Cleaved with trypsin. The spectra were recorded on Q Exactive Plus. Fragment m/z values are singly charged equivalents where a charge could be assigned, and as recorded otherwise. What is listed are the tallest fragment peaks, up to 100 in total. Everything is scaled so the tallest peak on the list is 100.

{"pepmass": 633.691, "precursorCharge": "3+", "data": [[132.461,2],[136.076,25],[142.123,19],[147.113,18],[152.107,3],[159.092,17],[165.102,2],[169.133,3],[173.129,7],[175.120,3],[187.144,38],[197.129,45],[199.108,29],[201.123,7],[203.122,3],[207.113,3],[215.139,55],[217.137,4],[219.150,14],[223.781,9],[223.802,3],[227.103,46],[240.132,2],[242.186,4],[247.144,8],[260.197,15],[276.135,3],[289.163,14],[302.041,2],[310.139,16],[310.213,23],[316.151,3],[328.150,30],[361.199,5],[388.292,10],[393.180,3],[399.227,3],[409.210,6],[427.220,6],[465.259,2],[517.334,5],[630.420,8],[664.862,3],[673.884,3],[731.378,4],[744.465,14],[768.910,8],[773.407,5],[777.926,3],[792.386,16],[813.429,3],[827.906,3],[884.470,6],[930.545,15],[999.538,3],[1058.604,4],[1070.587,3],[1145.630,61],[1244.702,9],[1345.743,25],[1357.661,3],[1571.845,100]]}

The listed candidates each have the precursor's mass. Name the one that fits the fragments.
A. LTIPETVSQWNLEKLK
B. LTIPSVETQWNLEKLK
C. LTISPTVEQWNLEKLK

The answer is LTIPETVSQWNLEKLK, option A.

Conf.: 0.99
Ion assignments: {"1571.845": "y13", "1145.630": "y9", "215.139": "b2", "227.103": "int. PE", "197.129": "b2-18", "187.144": "a2", "328.150": "int. PET", "199.108": "int. PE-28", "1345.743": "y11", "310.213": "b3-18", "147.113": "y1", "159.092": "imm(W)", "310.139": "int. PET-18", "930.545": "y7", "260.197": "y2", "744.465": "y6", "388.292": "y3", "1244.702": "y10", "630.420": "y5", "173.129": "int. TV-28", "201.123": "int. TV", "427.220": "int. PETV", "517.334": "y4", "242.186": "y2-18", "1058.604": "y8", "664.862": "y11-17^2"}